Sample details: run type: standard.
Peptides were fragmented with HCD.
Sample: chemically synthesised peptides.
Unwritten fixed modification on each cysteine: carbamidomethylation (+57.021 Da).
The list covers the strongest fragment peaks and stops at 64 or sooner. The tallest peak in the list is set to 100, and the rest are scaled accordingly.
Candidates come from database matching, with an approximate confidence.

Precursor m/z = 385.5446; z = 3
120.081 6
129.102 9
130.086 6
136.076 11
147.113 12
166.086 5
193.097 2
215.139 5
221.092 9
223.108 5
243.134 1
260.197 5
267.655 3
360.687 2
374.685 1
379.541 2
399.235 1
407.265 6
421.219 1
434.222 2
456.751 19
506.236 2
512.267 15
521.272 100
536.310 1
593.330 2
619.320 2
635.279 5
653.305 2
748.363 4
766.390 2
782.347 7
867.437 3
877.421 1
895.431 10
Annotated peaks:
147.113: y1 +K
260.197: y2 +L
407.265: y3 +F
536.310: y4 +E
593.330: y5 +G
456.751: y7++ +RY
521.272: y8++ +E
243.134: b2 +LE
399.235: b3 +R
619.320: b5 +YG
748.363: b6 +E
374.685: b6++
895.431: b7 +F
129.102: y1-H2O
130.086: y1-NH3
512.267: y8-H2O++
877.421: b7-H2O
215.139: a2
867.437: a7
379.541: p-H2O+++
193.097: internal-YG-CO
221.092: internal-YG
506.236: internal-ERYG
120.081: immonium F
136.076: immonium Y
Leading candidate: LERYGEFLK (secure)
Formula: C54H83N13O15
Mass error: -1.0 ppm
Matched intensity: 88%
Bonds covered: 8 of 8
Neutral mass: 1153.612 Da
Order not shown by the fragments: none